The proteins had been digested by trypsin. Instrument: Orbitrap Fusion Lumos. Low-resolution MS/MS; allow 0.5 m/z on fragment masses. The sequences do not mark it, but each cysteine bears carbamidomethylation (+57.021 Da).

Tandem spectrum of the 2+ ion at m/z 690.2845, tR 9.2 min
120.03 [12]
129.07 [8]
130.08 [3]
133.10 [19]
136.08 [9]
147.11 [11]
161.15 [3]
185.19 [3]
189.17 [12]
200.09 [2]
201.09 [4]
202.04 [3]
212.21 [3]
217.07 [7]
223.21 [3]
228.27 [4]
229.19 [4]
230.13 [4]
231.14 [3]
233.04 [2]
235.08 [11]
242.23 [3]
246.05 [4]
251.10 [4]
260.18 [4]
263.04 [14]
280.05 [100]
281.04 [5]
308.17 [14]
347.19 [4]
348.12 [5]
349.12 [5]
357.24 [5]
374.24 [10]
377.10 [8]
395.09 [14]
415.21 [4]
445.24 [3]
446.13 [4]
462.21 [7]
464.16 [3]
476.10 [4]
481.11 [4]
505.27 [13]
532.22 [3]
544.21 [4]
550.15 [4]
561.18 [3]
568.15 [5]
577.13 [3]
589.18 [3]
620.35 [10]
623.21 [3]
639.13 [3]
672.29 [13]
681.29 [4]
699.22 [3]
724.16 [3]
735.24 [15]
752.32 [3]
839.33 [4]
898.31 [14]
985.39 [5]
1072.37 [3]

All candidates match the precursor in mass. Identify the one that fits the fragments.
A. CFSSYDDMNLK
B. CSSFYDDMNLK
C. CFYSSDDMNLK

CFSSYDDMNLK, listed as A. The counts of b and y ions that match are 11 for A, 7 for B and 8 for C.

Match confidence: secure, 99%
Peak identities:
- 120.03: immonium F
- 129.07: y1-18
- 133.10: a1
- 136.08: immonium Y
- 147.11: y1
- 242.23: y2-18
- 260.18: y2
- 280.05: a2
- 308.17: b2
- 357.24: y3-17
- 374.24: y3
- 377.10: b3-18
- 395.09: b3
- 464.16: b4-18
- 505.27: y4
- 620.35: y5
- 681.29: precursor-18(2+)
- 735.24: y6
- 898.31: y7
- 985.39: y8
- 1072.37: y9